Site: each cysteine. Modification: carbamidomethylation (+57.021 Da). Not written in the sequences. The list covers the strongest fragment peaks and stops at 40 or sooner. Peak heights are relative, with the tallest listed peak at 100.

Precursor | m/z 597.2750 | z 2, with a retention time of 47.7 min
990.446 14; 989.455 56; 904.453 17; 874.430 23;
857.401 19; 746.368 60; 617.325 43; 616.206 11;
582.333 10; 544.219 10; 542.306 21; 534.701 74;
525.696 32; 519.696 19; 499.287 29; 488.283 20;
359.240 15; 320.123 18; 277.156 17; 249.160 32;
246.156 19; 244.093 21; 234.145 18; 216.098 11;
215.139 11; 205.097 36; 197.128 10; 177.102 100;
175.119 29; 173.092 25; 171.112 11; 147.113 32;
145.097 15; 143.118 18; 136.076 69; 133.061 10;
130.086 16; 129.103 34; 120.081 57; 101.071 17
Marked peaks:
175.119: y1
246.156: y2
359.240: y3
488.283: y4
617.325: y5
746.368: y6
874.430: y7
989.455: y8
205.097: b2
320.123: b3
857.401: y7-17
177.102: a2
216.098: internal-DQ-28
244.093: internal-DQ
101.071: immonium Q
120.081: immonium F
Best hit: GFDQEEELAR
Reliability: almost certain, 99%
Modifications: none; Error: -0.5 ppm; Explained intensity: 49%; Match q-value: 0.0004; Taxon: Marchantia polymorpha; Residues whose order the peaks leave open: G1-F2

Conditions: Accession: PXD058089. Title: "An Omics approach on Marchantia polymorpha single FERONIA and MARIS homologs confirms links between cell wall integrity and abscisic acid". Taxonomy: Marchantia polymorpha. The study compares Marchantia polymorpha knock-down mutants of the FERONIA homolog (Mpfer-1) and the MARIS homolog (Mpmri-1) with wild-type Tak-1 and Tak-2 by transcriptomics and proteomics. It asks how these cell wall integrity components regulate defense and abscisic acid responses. Recorded for this sample: run type: fraction series; material: thallus with rhizoids; pooled conditions: Tak-1, Tak-2, Mpfer-1, Mpmri-1; extract: strong cation exchange fractionation; fraction: SCX fraction 5. The protease used was trypsin. Fragmentation was carried out by HCD, with Q Exactive Plus as the instrument.